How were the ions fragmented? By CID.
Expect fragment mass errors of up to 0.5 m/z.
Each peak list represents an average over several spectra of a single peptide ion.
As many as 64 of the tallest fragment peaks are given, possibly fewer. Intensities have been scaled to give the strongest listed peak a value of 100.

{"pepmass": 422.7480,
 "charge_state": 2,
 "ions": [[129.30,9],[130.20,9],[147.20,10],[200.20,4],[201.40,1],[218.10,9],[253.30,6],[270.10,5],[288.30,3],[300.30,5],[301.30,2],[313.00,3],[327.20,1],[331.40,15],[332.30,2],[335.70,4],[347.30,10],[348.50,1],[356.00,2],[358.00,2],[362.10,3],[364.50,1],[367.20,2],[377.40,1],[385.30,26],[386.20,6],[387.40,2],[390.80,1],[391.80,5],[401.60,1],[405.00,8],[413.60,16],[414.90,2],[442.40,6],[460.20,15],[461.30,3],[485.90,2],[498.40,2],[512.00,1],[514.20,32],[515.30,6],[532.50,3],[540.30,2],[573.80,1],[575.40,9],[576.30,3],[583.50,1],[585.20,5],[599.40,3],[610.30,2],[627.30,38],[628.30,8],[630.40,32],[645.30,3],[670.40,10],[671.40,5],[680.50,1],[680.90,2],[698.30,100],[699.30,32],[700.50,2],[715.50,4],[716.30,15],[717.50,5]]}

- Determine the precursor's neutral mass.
  In daltons, 843.481, from (m/z − 1.00728) × 2.

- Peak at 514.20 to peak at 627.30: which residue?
  The residue matching the gap of 113.10 is leucine or isoleucine (L/I), residue mass 113.08.

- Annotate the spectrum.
  147.20 → y1 +K
218.10 → y2 +A
460.20 → y4 +EL
575.40 → y5 +D
270.10 → b2 +LR
385.30 → b3 +D
514.20 → b4 +E
627.30 → b5 +L
698.30 → b6 +A
367.20 → b3-H2O
413.60 → prec-H2O++
386.20 → b3 M+1
461.30 → y4 M+1
515.30 → b4 M+1
576.30 → y5 M+1
628.30 → b5 M+1
699.30 → b6 M+1

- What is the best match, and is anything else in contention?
  LRDELAK
Assignment confidence: very high